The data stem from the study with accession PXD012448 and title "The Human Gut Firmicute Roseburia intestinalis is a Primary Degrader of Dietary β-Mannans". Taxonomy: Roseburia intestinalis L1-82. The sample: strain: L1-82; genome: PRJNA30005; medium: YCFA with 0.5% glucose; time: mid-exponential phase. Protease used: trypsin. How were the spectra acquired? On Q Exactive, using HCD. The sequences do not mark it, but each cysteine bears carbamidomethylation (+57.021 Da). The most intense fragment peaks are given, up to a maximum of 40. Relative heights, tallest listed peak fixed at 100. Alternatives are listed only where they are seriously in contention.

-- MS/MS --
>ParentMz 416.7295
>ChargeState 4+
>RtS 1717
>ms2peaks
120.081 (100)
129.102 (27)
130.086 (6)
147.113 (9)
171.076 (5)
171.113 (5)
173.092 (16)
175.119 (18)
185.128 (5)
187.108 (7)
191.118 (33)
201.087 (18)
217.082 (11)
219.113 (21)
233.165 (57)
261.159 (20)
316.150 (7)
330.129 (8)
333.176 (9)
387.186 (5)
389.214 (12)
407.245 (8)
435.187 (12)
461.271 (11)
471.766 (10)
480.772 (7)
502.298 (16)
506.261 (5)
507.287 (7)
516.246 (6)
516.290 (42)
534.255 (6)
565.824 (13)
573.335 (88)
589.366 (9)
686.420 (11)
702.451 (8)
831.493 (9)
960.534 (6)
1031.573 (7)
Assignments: imm(F) 120.081; y9++ 516.290; a2 191.118; y1-H2O 129.102; b2 219.113; AE internal 201.087; AE-CO internal 173.092; y10++ 565.824; b4 435.187; TD internal 217.082; y4 461.271; y8-H2O++ 471.766; y3 333.176; y7 831.493; y5 589.366; y1 147.113; y7-H2O++ 407.245; AEE internal 330.129; y6 702.451; y9-H2O++ 507.287; y8++ 480.772; y3-NH3 316.150; y9 1031.573; b5 534.255; y1-NH3 130.086; b5-H2O 516.246; y8 960.534; VA internal 171.113; a5 506.261
Best candidate: AFTDVVAEELKKGEK, almost certain
Formula: C74H122N18O25
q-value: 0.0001
Protein: DNA-binding protein HU (hup, C7G8F4)
Residues: 27-41
Order not fixed by the main ion series: A1-F2, T3-D4, G13-E14